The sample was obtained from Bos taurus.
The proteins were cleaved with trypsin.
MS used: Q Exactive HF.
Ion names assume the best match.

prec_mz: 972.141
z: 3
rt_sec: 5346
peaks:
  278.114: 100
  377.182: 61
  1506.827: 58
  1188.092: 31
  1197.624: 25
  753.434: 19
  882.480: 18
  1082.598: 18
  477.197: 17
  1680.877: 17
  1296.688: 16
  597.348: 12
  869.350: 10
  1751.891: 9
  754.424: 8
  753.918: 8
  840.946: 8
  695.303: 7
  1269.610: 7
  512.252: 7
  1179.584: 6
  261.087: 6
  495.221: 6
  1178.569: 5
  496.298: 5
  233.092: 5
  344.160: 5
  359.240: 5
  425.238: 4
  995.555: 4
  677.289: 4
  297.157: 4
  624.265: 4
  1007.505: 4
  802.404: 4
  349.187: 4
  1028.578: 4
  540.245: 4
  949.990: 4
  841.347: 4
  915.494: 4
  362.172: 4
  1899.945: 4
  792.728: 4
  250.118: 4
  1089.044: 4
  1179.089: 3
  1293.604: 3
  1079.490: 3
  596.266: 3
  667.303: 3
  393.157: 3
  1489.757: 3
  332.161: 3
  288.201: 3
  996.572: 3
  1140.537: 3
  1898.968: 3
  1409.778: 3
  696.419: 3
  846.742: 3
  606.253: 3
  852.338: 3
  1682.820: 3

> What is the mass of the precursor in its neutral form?
It is 2913.401 Da, since (m/z − 1.00728) × 3 gives that value.

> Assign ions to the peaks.
y(2) +LR at 288.201, y(3) +A at 359.240, y(4) +H at 496.298, y(5) +T at 597.348, y(6) +V at 696.419, y(7) +G at 753.434, y(8) +E at 882.480, y(9) +I at 995.555, y(10) +S at 1082.598, y(11) +D at 1197.624, y(12) +V at 1296.688, y(13) +I at 1409.778, y(14) +P at 1506.827, y(14)++ at 753.918, y(15) +C(pam) at 1680.877, y(15)++ at 840.946, y(16) +A at 1751.891, y(17) +F at 1898.968, y(17)++ at 949.990, y(18)++ +D at 1007.505, y(19)++ +Y at 1089.044, y(21)++ +PT at 1188.092, y(22)++ +Y at 1269.610, b(2) +YN at 278.114, b(3) +V at 377.182, b(4) +Y at 540.245, y(21)-H2O++ at 1179.089, y(21)-NH3++ at 1179.584, b(2)-NH3 at 261.087, a(2) at 250.118, a(3) at 349.187, a(4) at 512.252, internal-YPT-H2O at 344.160, internal-YPT at 362.172, internal-FAC(pam) at 393.157, internal-PIVD at 425.238, internal-PTYD at 477.197, internal-PTYDF at 624.265, internal-PTYDFA at 695.303, y(14)++ isotope at 754.424

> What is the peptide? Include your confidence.
* YNVYPTYDFAC(pam)PIVDSIEGVTHALR (0.99)

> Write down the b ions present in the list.
b2, b3 and b4.